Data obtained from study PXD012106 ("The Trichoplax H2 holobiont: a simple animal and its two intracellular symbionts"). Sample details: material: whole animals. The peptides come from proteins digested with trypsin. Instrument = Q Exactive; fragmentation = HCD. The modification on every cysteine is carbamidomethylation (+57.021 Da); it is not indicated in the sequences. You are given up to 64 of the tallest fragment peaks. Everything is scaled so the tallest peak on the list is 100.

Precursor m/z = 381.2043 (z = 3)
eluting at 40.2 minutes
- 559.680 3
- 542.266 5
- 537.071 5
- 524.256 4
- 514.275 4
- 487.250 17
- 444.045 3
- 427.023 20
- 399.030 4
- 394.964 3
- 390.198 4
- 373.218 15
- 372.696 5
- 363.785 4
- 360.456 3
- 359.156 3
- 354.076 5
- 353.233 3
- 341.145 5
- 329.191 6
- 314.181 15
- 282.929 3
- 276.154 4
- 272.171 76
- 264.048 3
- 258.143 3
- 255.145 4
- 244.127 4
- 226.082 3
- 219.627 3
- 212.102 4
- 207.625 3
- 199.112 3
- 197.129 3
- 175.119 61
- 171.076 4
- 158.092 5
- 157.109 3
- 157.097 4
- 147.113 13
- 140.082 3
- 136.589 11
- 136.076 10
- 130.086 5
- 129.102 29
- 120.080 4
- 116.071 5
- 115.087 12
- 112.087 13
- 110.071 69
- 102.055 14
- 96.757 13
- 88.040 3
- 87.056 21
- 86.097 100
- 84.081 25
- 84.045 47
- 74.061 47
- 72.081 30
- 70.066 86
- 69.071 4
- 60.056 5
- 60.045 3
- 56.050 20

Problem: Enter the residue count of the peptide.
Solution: 11 residues long.

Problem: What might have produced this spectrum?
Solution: GSRPGSIPNEK
Certainty: secure, 99%

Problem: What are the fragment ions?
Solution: 86.097 = imm(L/I) | 70.066 = imm(P) | 74.061 = y1^2 | 84.045 = imm(E-H2O) | 129.102 = y1-H2O | 84.081 = imm(K-NH3) | 87.056 = imm(N) | 487.250 = y4 | 102.055 = imm(E) | 147.113 = y1 | 112.087 = imm(R-NH3) | 372.696 = y7^2 | 542.266 = b6 | 341.145 = PNE internal | 130.086 = y1-NH3 | 390.198 = y3 | 524.256 = b6-H2O | 514.275 = a6 | 244.127 = y4^2 | 276.154 = y2 | 258.143 = y2-H2O | 60.045 = imm(S)

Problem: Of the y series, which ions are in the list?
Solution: y1, y2, y3, y4 and y7.

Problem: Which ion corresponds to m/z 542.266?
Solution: The annotation at m/z 542.266 is b6, which stands for the first 6 residues (GSRPGS), charge 1+.

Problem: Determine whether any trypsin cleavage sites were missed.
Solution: There are none.

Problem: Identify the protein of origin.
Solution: Sperm-associated antigen 17 (TRIADDRAFT_56694, B3RWC0, Trichoplax adhaerens), residues 1979 to 1989.